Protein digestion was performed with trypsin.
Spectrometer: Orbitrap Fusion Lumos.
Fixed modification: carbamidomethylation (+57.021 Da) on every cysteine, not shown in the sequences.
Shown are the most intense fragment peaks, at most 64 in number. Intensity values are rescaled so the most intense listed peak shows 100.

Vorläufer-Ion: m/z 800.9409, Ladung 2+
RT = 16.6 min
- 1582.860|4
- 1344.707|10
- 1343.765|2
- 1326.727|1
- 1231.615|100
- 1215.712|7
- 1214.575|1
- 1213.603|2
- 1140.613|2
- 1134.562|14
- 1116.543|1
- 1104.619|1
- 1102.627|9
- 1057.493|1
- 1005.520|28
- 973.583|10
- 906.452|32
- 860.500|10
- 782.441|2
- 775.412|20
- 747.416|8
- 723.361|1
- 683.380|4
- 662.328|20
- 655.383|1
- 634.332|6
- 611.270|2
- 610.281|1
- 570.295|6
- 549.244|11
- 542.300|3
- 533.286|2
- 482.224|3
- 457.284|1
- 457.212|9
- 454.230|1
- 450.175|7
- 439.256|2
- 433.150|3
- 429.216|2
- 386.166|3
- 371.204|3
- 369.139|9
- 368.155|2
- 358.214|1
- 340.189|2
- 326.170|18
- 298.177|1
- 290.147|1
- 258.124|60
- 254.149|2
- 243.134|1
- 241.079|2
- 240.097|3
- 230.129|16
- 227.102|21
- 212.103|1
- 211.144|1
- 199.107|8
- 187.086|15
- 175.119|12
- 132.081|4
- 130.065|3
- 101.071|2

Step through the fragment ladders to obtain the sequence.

A neutral mass of 1599.867 Da follows from the precursor at m/z 800.9409 with charge 2+.

Reading from the C-terminal end, the y series starts at water plus a proton (19.018):
y1 175.119: +156.101 = R
y? 533.286: +358.167 = an unassigned stretch
y? 634.332: +101.046 = T
y? 747.416: +113.084 = L/I
y? 860.500: +113.084 = L/I
y? 973.583: +113.083 = L/I
y? 1102.627: +129.044 = E
y? 1215.712: +113.085 = L/I
y? 1343.765: +128.053 = Q
What remains between the final y ion and the whole peptide (MH+)? 257.11 = a gap (could be A + W, or E + Q, in either order)

Putting the steps together: {257.11}QLELLLT{358.167}R. This is not a full sequence. Each L may be isoleucine.

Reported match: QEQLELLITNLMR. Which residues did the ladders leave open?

257.11 Da is QE, whose residues add up to 257.101.
358.167 Da is NLM, whose residues add up to 358.167.
The whole peptide comes to 1599.865 Da, against 1599.867 measured.

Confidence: secure
Peak labels: y1 (175.119), y7 (860.500), y8 (973.583), y9 (1102.627), b3-NH3 (369.139), y6 (747.416), y10 (1215.712), y5 (634.332), b2-H2O (240.097), b3 (386.166), b4-NH3 (482.224), b3-H2O (368.155), b5-NH3 (611.270), a1 (101.071), y11 (1343.765), b2-NH3 (241.079), y4 (533.286), b6-H2O (723.361), b5-H2O (610.281)
Likely also present: AWLPEVMILVCDR (2+, m/z 801.41): b2 (258.124), y2 (290.147), b3 (371.204), y3 (450.175), y4 (549.244), y5 (662.328), y6 (775.412), y7 (906.452), y8 (1005.520), y9 (1134.562), y10 (1231.615), y11 (1344.707)